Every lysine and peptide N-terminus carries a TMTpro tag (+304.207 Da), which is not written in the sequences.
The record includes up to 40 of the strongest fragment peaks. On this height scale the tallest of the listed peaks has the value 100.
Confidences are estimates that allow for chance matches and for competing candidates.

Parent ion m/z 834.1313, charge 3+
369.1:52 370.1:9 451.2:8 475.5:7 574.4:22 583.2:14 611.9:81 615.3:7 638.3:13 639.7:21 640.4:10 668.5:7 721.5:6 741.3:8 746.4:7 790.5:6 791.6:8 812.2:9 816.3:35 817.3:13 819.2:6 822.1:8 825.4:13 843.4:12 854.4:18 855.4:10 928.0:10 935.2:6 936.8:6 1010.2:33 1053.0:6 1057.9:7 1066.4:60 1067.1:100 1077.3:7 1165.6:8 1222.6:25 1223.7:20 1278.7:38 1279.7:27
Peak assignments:
mz,ion
369.1,y3 +PPR
1222.6,y11
611.9,y11 2+
668.5,y12 2+ +L
638.3,b3 +VSF
1165.6,b8
583.2,b8 2+
1278.7,b9 +L
639.7,b9 2+
843.4,b13 2+
936.8,b15 2+ +SV
1010.2,b16 2+ +F
1067.1,b17 2+ +I
816.3,b5-H2O
825.4,y15-NH3 2+ or y15-H2O 2+
928.0,b15-H2O 2+ or b15-NH3 2+
370.1,y3 isotope
817.3,b5-H2O isotope
1223.7,y11 isotope
1279.7,b9 isotope
Candidate sequences:
#1 VSFPVDSELPPNVSVFIPPR (toss-up, 60%)
Measured neutral mass: 2499.372 Da

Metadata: Biological source: Mus musculus. Sample details: strain: E14 embryonic stem cells, DPY30-mAID; material: cells; extract: immunoprecipitate; mixed conditions: vehicle (DMSO) 0 h and auxin 8 h; anti-RNA polymerase II and IgG control pull-downs. Digestion: trypsin. The fragmentation method was CID, and the measurements were made on Orbitrap Fusion Lumos. The fragment scans are low resolution (about ±0.5 m/z).